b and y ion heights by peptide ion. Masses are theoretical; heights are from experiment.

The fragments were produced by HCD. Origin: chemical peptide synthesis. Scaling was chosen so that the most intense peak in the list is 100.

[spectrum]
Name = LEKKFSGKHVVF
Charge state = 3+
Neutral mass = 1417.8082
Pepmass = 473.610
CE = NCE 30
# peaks
166.0863  100 (y1),
243.1339  22 (b2),
265.1547  26 (y2),
323.6998  5 (b5²⁺),
371.2289  4 (b3),
459.7740  3 (b8²⁺),
499.3239  4 (b4),
501.2820  6 (y4),
524.8005  5 (y9²⁺),
528.3035  20 (b9²⁺),
577.8376  92 (b10²⁺),
588.8480  27 (y10²⁺),
627.3719  61 (b11²⁺),
646.3923  4 (b5),
653.3693  23 (y11²⁺),
686.3984  3 (y6),
773.4304  4 (y7),
918.5407  6 (b8),
920.4988  9 (y8)

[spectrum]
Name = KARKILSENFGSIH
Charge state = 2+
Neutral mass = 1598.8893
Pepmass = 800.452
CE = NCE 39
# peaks
156.0768  100 (y1),
269.1608  8 (y2),
356.1928  3 (y3),
356.2405  5 (b3),
413.2143  3 (y4),
484.3354  4 (b4),
520.8142  4 (b9²⁺),
560.2827  1 (y5),
597.4195  2 (b5),
666.3751  2 (b12²⁺),
710.5035  2 (b6),
926.5782  5 (b8),
1040.6211  4 (b9),
1244.7109  3 (b11),
1331.7430  4 (b12),
1444.8270  1 (b13)

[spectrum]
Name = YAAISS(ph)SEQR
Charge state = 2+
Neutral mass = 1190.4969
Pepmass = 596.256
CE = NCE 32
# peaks
175.1190  16 (y1),
235.1077  100 (b2),
303.1775  16 (y2),
306.1448  77 (b3),
432.2201  9 (y3),
686.2505  5 (y5),
773.2825  47 (y6),
886.3666  12 (y7),
957.4037  24 (y8),
1028.4408  9 (y9)

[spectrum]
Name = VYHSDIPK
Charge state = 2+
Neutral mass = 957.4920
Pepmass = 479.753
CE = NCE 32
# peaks
147.1128  22 (y1),
244.1656  100 (y2),
263.1390  12 (b2),
348.6874  84 (y6²⁺),
357.2496  13 (y3),
400.1979  23 (b3),
430.2191  40 (y7²⁺),
559.3086  38 (y5),
602.2569  45 (b5),
696.3675  57 (y6),
715.3409  24 (b6)

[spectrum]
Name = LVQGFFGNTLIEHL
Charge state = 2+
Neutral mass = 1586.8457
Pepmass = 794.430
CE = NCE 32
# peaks
213.1598  51 (b2),
269.1608  80 (y2),
341.2183  28 (b3),
398.2034  52 (y3),
511.2875  43 (y4),
522.2797  5 (y9²⁺),
545.3082  7 (b5),
624.3715  26 (y5),
688.3539  9 (y12²⁺),
725.4192  25 (y6),
839.4622  18 (y7),
896.4836  100 (y8),
1043.5520  97 (y9),
1190.6205  27 (y10),
1247.6418  89 (y11),
1375.7004  13 (y12)

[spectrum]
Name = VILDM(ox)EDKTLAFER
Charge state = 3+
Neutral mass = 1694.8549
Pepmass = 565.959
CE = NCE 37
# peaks
175.1190  55 (y1),
213.1598  40 (b2),
226.1186  11 (y3²⁺),
304.1616  15 (y2),
432.7505  6 (y7²⁺),
451.2299  37 (y3),
490.2640  9 (y8²⁺),
522.2671  76 (y4),
554.7853  5 (y9²⁺),
587.8048  5 (b10²⁺),
588.3062  3 (b5),
628.3030  31 (y10²⁺),
635.3511  65 (y5),
685.8165  34 (y11²⁺),
736.3988  100 (y6),
742.3585  33 (y12²⁺),
798.9005  4 (y13²⁺),
832.3757  2 (b7),
864.4938  51 (y7),
979.5208  48 (y8),
1108.5634  29 (y9),
1174.6024  2 (b10),
1255.5988  2 (y10)

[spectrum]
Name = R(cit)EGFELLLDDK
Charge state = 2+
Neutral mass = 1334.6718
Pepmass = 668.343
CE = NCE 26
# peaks
147.1128  6 (y1),
262.1397  30 (y2),
287.1350  15 (b2),
344.1565  3 (b3),
377.1667  42 (y3),
490.2508  53 (y4),
496.7686  2 (y8²⁺),
525.2793  2 (y9²⁺),
589.8006  8 (y10²⁺),
595.2904  2 (b10²⁺),
603.3348  43 (y5),
620.2675  1 (b5),
716.4189  38 (y6),
845.4615  56 (y7),
992.5299  16 (y8),
1049.5514  100 (y9),
1178.5940  13 (y10),
1189.5735  1 (b10)

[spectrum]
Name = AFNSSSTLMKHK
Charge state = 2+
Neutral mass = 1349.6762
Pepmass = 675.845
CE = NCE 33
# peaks
147.1128  36 (y1),
219.1128  100 (b2),
284.1717  91 (y2),
333.1557  38 (b3),
412.2667  38 (y3),
420.1878  15 (b4),
466.2551  10 (y8²⁺),
507.2198  4 (b5),
509.7711  25 (y9²⁺),
543.3072  40 (y4),
566.7926  75 (y10²⁺),
640.3268  36 (y11²⁺),
656.3912  28 (y5),
757.4389  22 (y6),
808.3835  6 (b8),
844.4709  67 (y7),
931.5030  79 (y8),
1018.5350  82 (y9),
1132.5779  89 (y10)

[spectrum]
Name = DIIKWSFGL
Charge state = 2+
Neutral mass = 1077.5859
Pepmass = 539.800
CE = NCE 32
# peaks
132.1019  76 (y1),
189.1234  76 (y2),
229.1183  58 (b2),
336.1918  14 (y3),
342.2024  13 (b3),
423.2238  5 (y4),
425.7447  3 (y7²⁺),
609.3031  23 (y5),
656.3766  10 (b5),
737.3981  84 (y6),
743.4086  18 (b6),
850.4822  100 (y7),
890.4771  7 (b7)

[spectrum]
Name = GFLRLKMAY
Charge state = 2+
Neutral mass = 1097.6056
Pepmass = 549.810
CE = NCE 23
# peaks
182.0812  22 (y1),
205.0972  4 (b2),
253.1183  27 (y2),
358.2343  1 (b6²⁺),
384.1588  15 (y3),
423.7545  18 (b7²⁺),
447.7651  3 (y7²⁺),
459.2731  100 (b8²⁺),
474.2823  4 (b4),
512.2537  4 (y4),
587.3664  5 (b5),
625.3378  2 (y5),
715.4614  35 (b6),
781.4389  3 (y6),
846.5018  24 (b7),
894.5229  5 (y7),
917.5389  6 (b8)

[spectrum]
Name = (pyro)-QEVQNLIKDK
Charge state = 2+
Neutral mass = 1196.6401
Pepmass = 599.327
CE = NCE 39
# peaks
147.1128  31 (y1),
241.0819  25 (b2),
262.1397  95 (y2),
340.1503  44 (b3),
390.2347  100 (y3),
429.7558  5 (y7²⁺),
468.2089  19 (b4),
479.2900  4 (y8²⁺),
503.3188  53 (y4),
582.2518  30 (b5),
616.4028  29 (y5),
695.3359  35 (b6),
730.4457  51 (y6),
858.5043  19 (y7),
957.5728  4 (y8),
1051.5419  3 (b9)

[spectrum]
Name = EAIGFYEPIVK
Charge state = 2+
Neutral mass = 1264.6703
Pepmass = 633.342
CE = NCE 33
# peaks
147.1128  8 (y1),
201.0870  55 (b2),
246.1812  16 (y2),
314.1711  4 (b3),
371.1925  3 (b4),
448.2498  3 (y7²⁺),
456.3181  84 (y4),
585.3607  17 (y5),
748.4240  52 (y6),
895.4924  27 (y7),
952.5139  100 (y8),
1065.5979  13 (y9)